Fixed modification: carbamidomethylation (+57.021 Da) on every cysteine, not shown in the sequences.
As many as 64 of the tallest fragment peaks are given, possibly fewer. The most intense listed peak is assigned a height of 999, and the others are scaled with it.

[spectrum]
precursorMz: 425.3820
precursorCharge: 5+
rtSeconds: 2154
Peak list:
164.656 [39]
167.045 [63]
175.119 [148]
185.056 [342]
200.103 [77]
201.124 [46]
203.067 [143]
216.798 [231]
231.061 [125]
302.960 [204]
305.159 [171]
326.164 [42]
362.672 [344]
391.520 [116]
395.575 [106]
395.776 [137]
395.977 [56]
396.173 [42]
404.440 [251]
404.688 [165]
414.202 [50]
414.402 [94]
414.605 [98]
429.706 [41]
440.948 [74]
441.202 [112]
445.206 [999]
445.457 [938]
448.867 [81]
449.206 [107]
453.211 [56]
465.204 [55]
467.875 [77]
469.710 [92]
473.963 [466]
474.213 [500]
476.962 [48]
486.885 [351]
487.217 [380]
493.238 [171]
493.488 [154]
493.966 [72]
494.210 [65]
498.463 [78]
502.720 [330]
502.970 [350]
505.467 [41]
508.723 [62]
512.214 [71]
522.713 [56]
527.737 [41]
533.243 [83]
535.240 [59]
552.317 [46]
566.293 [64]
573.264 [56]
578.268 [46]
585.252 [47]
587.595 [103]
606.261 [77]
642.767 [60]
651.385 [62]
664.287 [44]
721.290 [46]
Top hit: DDDYRGGGDRYEDRYDR
Match probability: 99%
Mods: none
Chemical formula: C86H123N29O35
Theoretical neutral mass: 2121.8736 Da
Precursor error: -0.0 ppm
Explained intensity: 22%
Cleavages seen: 10 of 16
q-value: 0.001
From protein: Eukaryotic translation initiation factor 4B (EIF4B, P23588)
Organism: Homo sapiens
Order not fixed by the main ion series: D3-R5, G8-D9, Y11-E12, Y15-D16
Labelled peaks: y12+++ isotope at 487.217; y12+++ at 486.885; y5++ at 362.672; y4++ at 305.159; y1 at 175.119; a2 at 203.067; b2 at 231.061; y8+++ at 391.520; y10+++ at 448.867; y11+++ at 467.875; y7++ at 508.723; y3 at 453.211; y8-NH3++ at 578.268; y10-NH3++ at 664.287

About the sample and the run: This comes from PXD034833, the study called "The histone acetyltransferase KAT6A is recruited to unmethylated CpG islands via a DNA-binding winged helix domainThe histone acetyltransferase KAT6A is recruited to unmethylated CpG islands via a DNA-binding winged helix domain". Organism(s): Homo sapiens. Affinity purification–mass spectrometry to identify interaction partners of the histone acetyltransferase KAT6A. FLAG-HA-tagged wild-type KAT6A, a winged helix WH1 KQ-AA DNA-binding mutant and a FLAG-HA-GFP control were stably expressed in HEK293 cells and immunoprecipitated, in biological triplicates. The sample: strain: HEK293; material: cells; extract: FLAG immunoprecipitation. For digestion, trypsin was used. Acquisition details: instrument Q Exactive HF, fragmentation HCD.